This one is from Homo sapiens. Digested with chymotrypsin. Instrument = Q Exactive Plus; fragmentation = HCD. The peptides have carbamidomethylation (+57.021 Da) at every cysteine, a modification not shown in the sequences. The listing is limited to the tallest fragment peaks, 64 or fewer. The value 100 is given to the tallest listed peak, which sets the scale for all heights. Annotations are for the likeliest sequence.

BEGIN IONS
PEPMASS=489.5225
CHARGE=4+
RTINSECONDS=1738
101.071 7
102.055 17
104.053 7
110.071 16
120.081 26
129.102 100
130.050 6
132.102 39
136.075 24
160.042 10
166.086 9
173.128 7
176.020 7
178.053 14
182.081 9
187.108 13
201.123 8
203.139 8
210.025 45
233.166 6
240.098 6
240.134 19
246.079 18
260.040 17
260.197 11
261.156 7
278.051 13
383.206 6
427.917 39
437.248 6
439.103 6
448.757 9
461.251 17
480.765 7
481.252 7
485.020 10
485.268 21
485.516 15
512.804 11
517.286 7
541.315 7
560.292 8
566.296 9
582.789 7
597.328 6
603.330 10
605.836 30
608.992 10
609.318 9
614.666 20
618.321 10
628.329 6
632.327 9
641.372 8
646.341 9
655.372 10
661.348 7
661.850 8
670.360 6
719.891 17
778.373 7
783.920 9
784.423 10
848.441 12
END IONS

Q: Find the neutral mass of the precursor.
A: 1954.061 Da, i.e. (m/z − 1.00728) × 4.

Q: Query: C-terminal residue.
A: L/I (leucine or isoleucine).

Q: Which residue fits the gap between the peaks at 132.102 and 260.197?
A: A difference of 128.095 is observed; it matches lysine (K), residue mass 128.095.

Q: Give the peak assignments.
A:
132.102  y1 +L
260.197  y2 +K
646.341  y5 +EQE
448.757  b7 2+
512.804  b8 2+ +K
541.315  b9 2+ +G
605.836  b10 2+ +E
655.372  b11 2+ +V
437.248  b11 3+
719.891  b12 2+ +E
783.920  b13 2+ +Q
848.441  b14 2+ +E
628.329  y5-H2O
597.328  b10-NH3 2+
485.020  p-H2O 4+
485.268  p-NH3 4+
101.071  Imm-Q
102.055  Imm-E
485.516  p-NH3 4+ isotope
784.423  b13 2+ isotope

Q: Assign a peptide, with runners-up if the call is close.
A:
#1 NRLIRNEKGEVEQEKL: confident, 99%